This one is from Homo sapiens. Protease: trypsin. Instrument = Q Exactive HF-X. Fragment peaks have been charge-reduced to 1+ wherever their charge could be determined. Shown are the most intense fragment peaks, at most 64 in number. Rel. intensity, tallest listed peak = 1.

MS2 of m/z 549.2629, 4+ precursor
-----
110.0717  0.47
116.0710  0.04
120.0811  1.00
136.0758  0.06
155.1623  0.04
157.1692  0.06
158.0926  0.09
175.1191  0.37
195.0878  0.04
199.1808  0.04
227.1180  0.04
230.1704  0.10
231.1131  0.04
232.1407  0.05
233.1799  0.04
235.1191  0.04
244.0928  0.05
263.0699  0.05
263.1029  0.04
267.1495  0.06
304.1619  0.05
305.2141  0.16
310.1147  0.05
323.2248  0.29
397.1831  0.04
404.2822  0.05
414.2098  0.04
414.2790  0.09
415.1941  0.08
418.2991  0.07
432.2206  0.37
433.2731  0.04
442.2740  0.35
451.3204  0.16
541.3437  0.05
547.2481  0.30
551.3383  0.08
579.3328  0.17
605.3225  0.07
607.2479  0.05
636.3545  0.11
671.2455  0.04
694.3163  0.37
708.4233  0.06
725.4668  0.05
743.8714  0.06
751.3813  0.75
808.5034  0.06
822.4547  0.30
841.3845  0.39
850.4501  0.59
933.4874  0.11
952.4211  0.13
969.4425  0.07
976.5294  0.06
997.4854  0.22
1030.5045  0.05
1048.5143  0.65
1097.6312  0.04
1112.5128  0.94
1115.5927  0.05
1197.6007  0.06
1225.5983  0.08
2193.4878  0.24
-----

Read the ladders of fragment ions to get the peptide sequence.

Charge 4+ and m/z 549.2629 put the neutral mass of the precursor at 2193.022 Da.

y ladder, read from the C-terminal end, beginning with water plus a proton (19.018):
y1 175.1191: +156.1013 = R
y2 304.1619: +129.0428 = E
y3 432.2206: +128.0587 = Q
y4 547.2481: +115.0275 = D
y5 694.3163: +147.0682 = F
y6 841.3845: +147.0682 = F
y7 969.4425: +128.0580 = Q
Mass difference, last y ion to MH+: 1224.59 = an open gap

For the b series, read from the N-terminus and start from a proton (1.007):
b1 442.2740: +441.2667 = H with the terminal +304.21
b2 579.3328: +137.0588 = H
b3 636.3545: +57.0217 = G
b4 751.3813: +115.0268 = D
b5 850.4501: +99.0688 = V
b6 997.4854: +147.0353 = M(+15.99)
b7 1112.5128: +115.0274 = D
b8 1225.5983: +113.0855 = L/I

The match is the peptide (+304.21)-HHGDVM(+15.99)DLQFFDQER. Its calculated mass is 2193.023 Da. The steps do not tell L from I, so the letters chosen there are not shown by the ladders.

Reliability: 99%
Peak identities: 175.1191 [y1]; 304.1619 [y2]; 432.2206 [y3]; 547.2481 [y4]; 694.3163 [y5]; 841.3845 [y6]; 969.4425 [y7]; 442.2740 [b1]; 579.3328 [b2]; 636.3545 [b3]; 751.3813 [b4]; 850.4501 [b5]; 997.4854 [b6]; 1112.5128 [b7]; 1225.5983 [b8]; 158.0926 [y1-17]; 414.2098 [y3-18]; 415.1941 [y3-17]; 952.4211 [y7-17]; 933.4874 [b6-64]; 1048.5143 [b7-64]; 414.2790 [a1]; 551.3383 [a2]; 822.4547 [a5]; 1197.6007 [a8]; 195.0878 [internal HG]; 244.0928 [internal DQ]; 263.0699 [internal M(+15.99)D]; 263.1029 [internal FD]; 310.1147 [internal HGD]; 110.0717 [immonium H]; 120.0811 [immonium F]; 305.2141 [tag ion]